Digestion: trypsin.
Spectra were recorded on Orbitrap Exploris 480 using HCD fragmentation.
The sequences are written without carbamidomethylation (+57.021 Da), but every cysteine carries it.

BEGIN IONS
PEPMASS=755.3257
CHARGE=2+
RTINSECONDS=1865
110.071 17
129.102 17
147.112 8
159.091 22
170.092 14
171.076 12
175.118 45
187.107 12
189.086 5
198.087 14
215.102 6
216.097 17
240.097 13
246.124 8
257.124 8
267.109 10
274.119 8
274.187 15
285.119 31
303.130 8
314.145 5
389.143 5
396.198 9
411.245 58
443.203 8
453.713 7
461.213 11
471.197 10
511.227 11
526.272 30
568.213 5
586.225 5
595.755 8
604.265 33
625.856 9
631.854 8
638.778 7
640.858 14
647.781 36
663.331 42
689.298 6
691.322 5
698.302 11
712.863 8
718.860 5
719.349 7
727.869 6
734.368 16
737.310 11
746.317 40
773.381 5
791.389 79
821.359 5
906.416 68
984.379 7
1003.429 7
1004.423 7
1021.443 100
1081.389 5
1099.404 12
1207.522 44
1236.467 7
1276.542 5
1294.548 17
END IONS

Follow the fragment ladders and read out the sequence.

Precursor: m/z 755.3257; charge: 2+; neutral mass: 1508.637 Da.

y series, read from the C-terminus, beginning at water plus a proton (19.018):
y1 175.118: +156.100 = R
y2 274.187: +99.069 = V
y3 411.245: +137.058 = H
y4 526.272: +115.027 = D
y5 663.331: +137.059 = H
y6 734.368: +71.037 = A
y7 791.389: +57.021 = G
y8 906.416: +115.027 = D
y9 1021.443: +115.027 = D
y10 1207.522: +186.079 = W
y11 1294.548: +87.026 = S
The last y ion falls 215.10 short of MH+, which corresponds to a gap that could be N + T, or Q + S

b-ion series, N-terminus onward, starting at 1.007 (a proton):
b 216.097: +215.090 = a gap that could be N + T, or Q + S
b 303.130: +87.033 = S
b 984.379: +681.249 = a stretch that the mass alone does not identify
b 1099.404: +115.025 = D
b 1236.467: +137.063 = H
Last b ion to whole peptide (MH+, less water): 255.17 = a gap that could be R + V

From these steps alone: [215.090]SWDDGAHDHVR.

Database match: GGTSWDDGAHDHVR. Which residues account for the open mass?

GGT accounts for the 215.090 gap (calc. 215.091).
Total: 1508.639 Da calculated, 1508.637 Da from the precursor.

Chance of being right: 99%
Ions assigned:
y9: 1021.443
y7: 791.389
y8: 906.416
y3: 411.245
y1: 175.118
y10: 1207.522
y5: 663.331
precursor-H2O 2+: 746.317
y11 2+: 647.781
y10 2+: 604.265
b4-H2O: 285.119
y4: 526.272
immonium W: 159.091
y11: 1294.548
immonium H: 110.071
b3: 216.097
y6: 734.368
y2: 274.187
b3-H2O: 198.087
internal TS-H2O: 171.076
b11: 1099.404
y9 2+: 511.227
y12 2+: 698.302
b5-H2O: 471.197
y7 2+: 396.198
internal SW: 274.119
b4: 303.130
internal SW-CO: 246.124
y10-NH3 2+: 595.755
b10: 984.379
b12: 1236.467
y8 2+: 453.713
y9-NH3: 1004.423
y11-H2O 2+: 638.778
y9-H2O: 1003.429
y12-H2O 2+: 689.298
b11-H2O: 1081.389
y7-H2O: 773.381
y11-H2O: 1276.542
b6-H2O: 586.225
internal TS: 189.086
internal SWD: 389.143